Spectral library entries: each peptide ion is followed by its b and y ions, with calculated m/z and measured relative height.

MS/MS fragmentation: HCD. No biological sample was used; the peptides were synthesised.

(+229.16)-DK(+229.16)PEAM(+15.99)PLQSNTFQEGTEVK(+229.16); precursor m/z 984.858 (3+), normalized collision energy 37
345.197   40 (b1)
351.731   11 (b2++)
376.276   97 (y1)
400.258   2 (b3++)
464.779   43 (b4++)
475.344   63 (y2)
500.297   61 (b5++)
573.815   99 (b6++)
604.387   36 (y3)
622.341   17 (b7++)
678.883   37 (b8++)
702.455   35 (b2)
705.434   26 (y4)
742.913   26 (b9++)
762.456   100 (y5)
786.429   7 (b10++)
799.508   2 (b3)
843.450   12 (b11++)
891.498   61 (y6)
893.974   5 (b12++)
903.975   3 (y14++)
928.550   23 (b4)
967.508   4 (b13++)
999.588   43 (b5)
1019.557   34 (y7)
1031.538   2 (b14++)
1146.623   23 (b6)
1166.625   25 (y8)
1267.673   12 (y9)
1356.760   4 (b8)
1381.716   7 (y10)
1468.748   13 (y11)
1484.818   2 (b9)
1596.807   4 (y12)
1806.943   2 (y14)

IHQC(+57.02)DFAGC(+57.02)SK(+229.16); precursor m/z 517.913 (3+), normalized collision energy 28
251.150   8 (b2)
312.173   28 (y3++)
327.637   7 (b5++)
340.684   9 (y4++)
376.276   40 (y1)
401.171   11 (b6++)
436.690   15 (b7++)
463.308   100 (y2)
465.200   9 (b8++)
623.338   23 (y3)
654.266   22 (b5)
680.360   50 (y4)
751.397   10 (y5)
801.335   29 (b6)
872.372   21 (b7)
929.393   22 (b8)

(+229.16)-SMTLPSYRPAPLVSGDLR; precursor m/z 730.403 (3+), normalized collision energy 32
175.119   6 (y1)
288.203   69 (y2)
317.202   2 (b1)
428.748   1 (y8++)
448.243   2 (b2)
549.290   3 (b3)
583.315   11 (b8++)
646.352   1 (y6)
662.374   9 (b4)
667.360   2 (b10++)
764.418   2 (y14++)
772.429   4 (b12++)
821.963   4 (b13++)
846.459   2 (b6)
856.489   4 (y8)
865.479   2 (b14++)
871.483   2 (y16++)
937.004   3 (y17++)
951.503   100 (b16++)
1008.045   3 (b17++)
1009.523   1 (b7)
1024.579   10 (y10)

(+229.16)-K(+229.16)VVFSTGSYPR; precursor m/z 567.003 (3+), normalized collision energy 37
175.119   38 (y1)
272.172   20 (y2)
294.218   51 (b1++)
343.752   81 (b2++)
393.286   100 (b3++)
435.235   4 (y3)
466.820   35 (b4++)
510.336   31 (b5++)
522.267   6 (y4)
560.860   17 (b6++)
579.289   21 (y5)
587.428   8 (b1)
589.371   54 (b7++)
632.887   94 (b8++)
680.336   21 (y6)
686.497   7 (b2)
714.419   19 (b9++)
762.945   9 (b10++)
767.368   51 (y7)
785.565   7 (b3)
914.437   75 (y8)
1013.505   40 (y9)
1112.573   31 (y10)
1264.767   7 (b8)

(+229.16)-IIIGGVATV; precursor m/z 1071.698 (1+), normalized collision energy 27
343.254   33 (b1)
456.338   65 (b2)
503.282   2 (y6)
569.422   84 (b3)
616.366   6 (y7)
626.444   33 (b4)
683.465   34 (b5)
729.451   8 (y8)
782.534   100 (b6)
853.571   79 (b7)
954.619   57 (b8)